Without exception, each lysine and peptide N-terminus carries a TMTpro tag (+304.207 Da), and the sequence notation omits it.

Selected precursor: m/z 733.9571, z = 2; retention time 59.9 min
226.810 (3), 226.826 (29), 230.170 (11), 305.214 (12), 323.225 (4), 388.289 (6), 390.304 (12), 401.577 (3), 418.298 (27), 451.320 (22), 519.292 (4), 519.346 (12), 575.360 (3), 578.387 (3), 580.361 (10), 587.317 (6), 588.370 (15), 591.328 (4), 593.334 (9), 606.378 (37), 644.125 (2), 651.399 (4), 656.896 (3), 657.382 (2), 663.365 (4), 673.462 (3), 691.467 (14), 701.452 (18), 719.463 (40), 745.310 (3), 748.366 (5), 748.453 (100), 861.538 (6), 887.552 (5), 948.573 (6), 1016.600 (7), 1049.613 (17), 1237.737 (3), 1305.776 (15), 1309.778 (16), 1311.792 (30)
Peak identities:
451.320,y1
580.361,y2
651.399,y3
748.453,y4
861.538,y5
948.573,y6
1049.613,y7
418.298,b1
519.346,b2
606.378,b3
719.463,b4
887.552,b6
1016.600,b7
588.370,b3-H2O
701.452,b4-H2O
390.304,a1
578.387,a3
691.467,a4
305.214,whole tag
Candidate: ITSIPAEK
Match probability: 0.99
Molecular formula: C54[13C]14H117N11[15N]4O19; Calculated mass: 1465.9001 Da; Precursor mass error: -0.3 ppm; Measured neutral mass: 1465.900 Da

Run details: The enzyme used for digestion was trypsin. Recorded on Orbitrap Fusion Lumos.